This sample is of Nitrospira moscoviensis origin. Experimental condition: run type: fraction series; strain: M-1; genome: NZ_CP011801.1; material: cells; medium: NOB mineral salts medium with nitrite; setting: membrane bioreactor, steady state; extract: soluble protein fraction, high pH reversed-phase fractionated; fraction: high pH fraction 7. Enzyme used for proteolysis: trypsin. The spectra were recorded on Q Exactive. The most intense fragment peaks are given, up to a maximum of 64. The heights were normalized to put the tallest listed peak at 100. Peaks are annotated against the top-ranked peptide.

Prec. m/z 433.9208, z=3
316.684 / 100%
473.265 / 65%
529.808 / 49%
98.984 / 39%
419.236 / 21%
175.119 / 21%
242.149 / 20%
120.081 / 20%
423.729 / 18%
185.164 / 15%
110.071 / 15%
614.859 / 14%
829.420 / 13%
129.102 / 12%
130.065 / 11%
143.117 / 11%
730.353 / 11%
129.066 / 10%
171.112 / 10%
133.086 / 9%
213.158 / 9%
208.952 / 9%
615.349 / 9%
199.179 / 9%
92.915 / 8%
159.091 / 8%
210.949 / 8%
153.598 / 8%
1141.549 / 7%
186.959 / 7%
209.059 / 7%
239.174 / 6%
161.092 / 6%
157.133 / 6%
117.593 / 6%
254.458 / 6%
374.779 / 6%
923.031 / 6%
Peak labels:
m/z 120.08: imm(F)
m/z 129.07: b2
m/z 143.12: int GL-CO
m/z 171.11: int GL
m/z 175.12: y1
m/z 185.16: int LV-CO
m/z 213.16: int LV
m/z 242.15: b3
m/z 316.68: y5++
m/z 419.24: y3
m/z 423.73: y7++
m/z 473.27: y8++
m/z 529.81: y9++
m/z 614.86: y11++
m/z 730.35: y6-NH3
m/z 829.42: y7-NH3
Best hit: AGLLVVDGRPFR (secure, 99%)
Modifications: none
Calculated monoisotopic mass: 1298.7459 Da
Explained intensity: 66%
Bonds covered: 8 of 11
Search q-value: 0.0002
Taxon: Nitrospira moscoviensis
Neutral mass: 1298.741 Da